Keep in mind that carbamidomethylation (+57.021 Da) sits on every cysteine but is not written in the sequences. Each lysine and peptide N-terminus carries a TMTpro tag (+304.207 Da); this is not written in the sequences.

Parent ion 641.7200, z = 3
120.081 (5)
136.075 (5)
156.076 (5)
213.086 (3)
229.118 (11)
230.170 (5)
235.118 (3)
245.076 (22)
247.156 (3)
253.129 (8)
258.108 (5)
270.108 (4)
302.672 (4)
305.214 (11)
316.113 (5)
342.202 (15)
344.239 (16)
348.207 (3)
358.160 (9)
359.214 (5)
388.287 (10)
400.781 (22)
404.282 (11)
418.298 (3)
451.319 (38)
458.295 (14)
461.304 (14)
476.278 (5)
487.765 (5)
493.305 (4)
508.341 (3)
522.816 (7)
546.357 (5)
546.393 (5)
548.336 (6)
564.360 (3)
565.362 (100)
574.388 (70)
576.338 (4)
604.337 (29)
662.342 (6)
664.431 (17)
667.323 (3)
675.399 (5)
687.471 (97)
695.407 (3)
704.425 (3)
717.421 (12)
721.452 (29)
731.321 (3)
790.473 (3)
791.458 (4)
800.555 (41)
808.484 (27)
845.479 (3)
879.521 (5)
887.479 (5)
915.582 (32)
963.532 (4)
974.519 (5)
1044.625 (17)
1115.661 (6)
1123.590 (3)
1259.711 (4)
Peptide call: VGILLDEASGVNK (99%)
Modified residues: only the fixed ones; Molecular formula: C73[13C]14H149N17[15N]4O26; Share of listed intensity explained: 72%; Protein match: Exosome complex component 10 (EXOSC10, Q01780); Position in protein: 124-136; Precursor neutral mass: 1922.138 Da
Ions assigned: int. LD at 229.118, int. DE at 245.076, whole tag at 305.214, int. DEA at 316.113, int. LLD at 342.202, int. LDE at 358.160, b1+ at 404.282, y1+ at 451.319, b2+ at 461.304, a3+ at 546.393, y2-NH3+ at 548.336, y2+ at 565.362, b3+ at 574.388, y3+ at 664.431, b4+ at 687.471, y4-NH3+ at 704.425, y4+ at 721.452, y5-H2O+ at 790.473, y5-NH3+ at 791.458, b5+ at 800.555, y5+ at 808.484, y6+ at 879.521, b6+ at 915.582, b7+ at 1044.625, b8+ at 1115.661, y8+ at 1123.590, b10+ at 1259.711

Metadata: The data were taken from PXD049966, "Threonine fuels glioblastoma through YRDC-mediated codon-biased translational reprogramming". Taxon: Homo sapiens. Sample conditions: strain: GSC456; material: glioblastoma stem cells; health: glioblastoma; fraction: 04. The proteins underwent trypsin digestion. MS instrument: Orbitrap Fusion Lumos | fragmentation: HCD.